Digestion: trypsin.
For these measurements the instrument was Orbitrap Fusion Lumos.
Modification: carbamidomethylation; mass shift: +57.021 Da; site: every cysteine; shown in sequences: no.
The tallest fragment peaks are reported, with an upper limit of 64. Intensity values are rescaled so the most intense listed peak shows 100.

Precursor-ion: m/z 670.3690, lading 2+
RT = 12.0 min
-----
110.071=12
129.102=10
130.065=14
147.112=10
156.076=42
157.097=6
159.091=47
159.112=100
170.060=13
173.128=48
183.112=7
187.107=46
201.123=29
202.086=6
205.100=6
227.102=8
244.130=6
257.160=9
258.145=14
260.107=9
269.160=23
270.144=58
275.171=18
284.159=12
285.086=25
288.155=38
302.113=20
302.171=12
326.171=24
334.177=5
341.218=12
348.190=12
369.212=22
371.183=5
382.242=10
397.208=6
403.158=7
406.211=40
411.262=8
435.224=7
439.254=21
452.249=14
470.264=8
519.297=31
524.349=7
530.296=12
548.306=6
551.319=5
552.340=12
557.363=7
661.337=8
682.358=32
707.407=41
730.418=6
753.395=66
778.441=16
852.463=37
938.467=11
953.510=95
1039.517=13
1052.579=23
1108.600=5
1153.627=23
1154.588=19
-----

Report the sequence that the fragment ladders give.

The neutral mass of the precursor (m/z 670.3690, 2+) is 1338.723 Da.

The y ladder begins at 19.018 (water plus a proton) and is read from the C-terminus:
y1 147.112: +128.094 = K
y2 275.171: +128.059 = Q
y3 406.211: +131.040 = M
y4 519.297: +113.086 = L/I
y5 682.358: +163.061 = Y
y6 753.395: +71.037 = A
y7 852.463: +99.068 = V
y8 953.510: +101.047 = T
y9 1052.579: +99.069 = V
y10 1153.627: +101.048 = T
Subtract the last y ion from the whole peptide (MH+): 186.10 = maybe S + V; order not shown

b-ion series, N-terminus onward, starting at 1.007 (a proton):
b2 187.107: +186.100 = maybe S + V; order not shown
b3 288.155: +101.048 = T

So far the sequence reads (186.100 Da)TVTVAYLMQK, with masses in place of the unread parts. Each L may be isoleucine.

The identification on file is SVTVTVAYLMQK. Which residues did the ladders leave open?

186.100: SV, 186.100 by calculation
The whole peptide comes to 1338.722 Da, against 1338.723 measured.

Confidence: 99%
Ion assignments: y1-H2O+ 129.102, y1+ 147.112, a2+ 159.112, VT-CO internal 173.128, VT-H2O internal 183.112, b2+ 187.107, VT internal 201.123, y2-H2O+ 257.160, y2-NH3+ 258.145, MQ internal 260.107, b3-H2O+ 270.144, y2+ 275.171, TVT-H2O internal 284.159, b3+ 288.155, TVT internal 302.171, VAY internal 334.177, AYL internal 348.190, b4-H2O+ 369.212, y3+ 406.211, TVAY internal 435.224, b5-H2O+ 470.264, y4+ 519.297, y5+ 682.358, y6+ 753.395, y7+ 852.463, y8+ 953.510, y9+ 1052.579, y10+ 1153.627